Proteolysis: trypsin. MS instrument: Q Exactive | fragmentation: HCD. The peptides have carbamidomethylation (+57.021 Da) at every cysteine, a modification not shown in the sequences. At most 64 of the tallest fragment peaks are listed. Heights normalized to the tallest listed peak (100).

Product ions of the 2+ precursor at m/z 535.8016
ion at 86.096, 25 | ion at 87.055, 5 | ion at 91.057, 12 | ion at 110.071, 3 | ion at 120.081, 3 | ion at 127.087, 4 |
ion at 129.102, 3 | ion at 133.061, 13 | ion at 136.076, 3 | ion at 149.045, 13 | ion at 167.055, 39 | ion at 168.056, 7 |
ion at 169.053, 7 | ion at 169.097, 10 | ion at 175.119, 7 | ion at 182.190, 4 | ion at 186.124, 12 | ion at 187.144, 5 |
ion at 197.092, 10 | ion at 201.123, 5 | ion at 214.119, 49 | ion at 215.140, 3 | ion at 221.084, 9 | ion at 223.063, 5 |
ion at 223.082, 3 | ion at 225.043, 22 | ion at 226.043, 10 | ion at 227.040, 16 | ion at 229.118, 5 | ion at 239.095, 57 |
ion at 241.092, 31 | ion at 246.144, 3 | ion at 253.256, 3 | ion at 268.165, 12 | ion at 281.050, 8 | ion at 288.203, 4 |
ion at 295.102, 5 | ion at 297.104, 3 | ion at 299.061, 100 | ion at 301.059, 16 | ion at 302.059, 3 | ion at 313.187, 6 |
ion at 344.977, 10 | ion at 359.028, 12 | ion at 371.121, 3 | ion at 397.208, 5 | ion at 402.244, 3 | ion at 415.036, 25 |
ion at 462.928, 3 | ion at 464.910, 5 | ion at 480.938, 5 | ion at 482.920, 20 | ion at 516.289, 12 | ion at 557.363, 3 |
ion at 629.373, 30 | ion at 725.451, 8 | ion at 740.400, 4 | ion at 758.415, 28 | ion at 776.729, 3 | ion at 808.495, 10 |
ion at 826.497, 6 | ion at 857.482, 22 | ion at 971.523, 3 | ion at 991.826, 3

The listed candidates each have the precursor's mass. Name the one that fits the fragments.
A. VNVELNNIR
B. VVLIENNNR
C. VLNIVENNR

VNVELNNIR, listed as A. For the b and y ions, the match counts are 10 for A, 2 for B and 2 for C.

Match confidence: almost certain, 99%
Ions assigned: {"Imm-L/I": 86.096, "Imm-N": 87.055, "y1": 175.119, "a2": 186.124, "b2-NH3": 197.092, "b2": 214.119, "y2": 288.203, "b3": 313.187, "y3": 402.244, "y4": 516.289, "y5": 629.373, "y6-H2O": 740.400, "y6": 758.415, "y7": 857.482, "y8": 971.523}